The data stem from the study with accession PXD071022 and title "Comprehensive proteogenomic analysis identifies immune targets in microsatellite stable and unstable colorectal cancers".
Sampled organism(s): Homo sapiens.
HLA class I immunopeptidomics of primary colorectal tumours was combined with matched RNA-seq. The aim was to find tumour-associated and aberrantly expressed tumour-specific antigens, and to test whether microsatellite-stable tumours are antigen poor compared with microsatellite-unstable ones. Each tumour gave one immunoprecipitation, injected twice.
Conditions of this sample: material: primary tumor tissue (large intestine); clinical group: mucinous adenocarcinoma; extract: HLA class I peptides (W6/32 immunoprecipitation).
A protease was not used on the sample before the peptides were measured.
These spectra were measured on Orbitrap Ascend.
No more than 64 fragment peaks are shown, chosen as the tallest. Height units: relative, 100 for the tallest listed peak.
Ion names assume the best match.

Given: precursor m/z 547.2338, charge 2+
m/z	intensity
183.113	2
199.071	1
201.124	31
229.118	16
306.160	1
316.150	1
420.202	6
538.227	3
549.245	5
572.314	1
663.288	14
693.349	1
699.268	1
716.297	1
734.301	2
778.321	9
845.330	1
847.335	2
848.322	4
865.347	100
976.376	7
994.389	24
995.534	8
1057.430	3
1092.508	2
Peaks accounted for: 306.160 [y(2)] | 420.202 [y(3)] | 549.245 [y(4)] | 663.288 [y(5)] | 778.321 [y(6)] | 865.347 [y(7)] | 994.389 [y(8)] | 229.118 [b(2)] | 316.150 [b(3)] | 847.335 [y(7)-H2O] | 848.322 [y(7)-NH3] | 976.376 [y(8)-H2O] | 201.124 [a(2)] | 538.227 [precursor-H2O^2]
Plausible peptides:
* VESDNENRM (confident)
Formula: C41H68N14O19S
Precursor mass error: +2.2 ppm
Bond coverage: 7 of 8
Precursor neutral mass: 1092.453 Da
Residues whose order the peaks leave open: R8-M9